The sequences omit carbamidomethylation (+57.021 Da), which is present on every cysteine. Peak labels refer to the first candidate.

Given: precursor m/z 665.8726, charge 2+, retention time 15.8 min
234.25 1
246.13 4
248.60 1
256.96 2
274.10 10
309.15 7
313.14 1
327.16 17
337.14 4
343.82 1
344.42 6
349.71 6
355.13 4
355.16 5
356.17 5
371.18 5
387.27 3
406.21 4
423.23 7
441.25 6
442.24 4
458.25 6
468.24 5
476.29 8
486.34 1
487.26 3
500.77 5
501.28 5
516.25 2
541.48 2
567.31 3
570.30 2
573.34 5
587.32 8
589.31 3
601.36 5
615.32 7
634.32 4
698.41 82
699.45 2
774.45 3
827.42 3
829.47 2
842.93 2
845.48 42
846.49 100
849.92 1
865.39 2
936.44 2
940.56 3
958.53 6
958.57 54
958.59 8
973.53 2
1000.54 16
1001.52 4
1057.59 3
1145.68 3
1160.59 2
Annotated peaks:
387.27	y3 +LVR
486.34	y4 +V
601.36	y5 +D
698.41	y6 +P
349.71	y6^2
845.48	y7 +F
958.57	y8 +L
274.10	b3 +EGS
940.56	y8-H2O
355.16	b4-H2O
468.24	b5-H2O
615.32	b6-H2O
Match: EGSVLFPDVLVR, probability 0.99
Modified residues: none
Theoretical neutral mass: 1329.7293 Da
Mass error: +1.0 ppm
Share of listed intensity explained: 43%
Bond coverage: 7 of 11
Source protein: Dynein axonemal assembly factor 5 (Dnaaf5, B9EJR8)
Location: 813-824
Measured neutral mass: 1329.731 Da
Residues the ladder does not order: E1-S3, L10-R12

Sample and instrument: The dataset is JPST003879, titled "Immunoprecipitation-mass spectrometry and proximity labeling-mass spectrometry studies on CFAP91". Species sampled: Mus musculus. Recorded for this sample: method: nanoLC-MS/MS, timsTOF Pro. The digest was prepared with trypsin.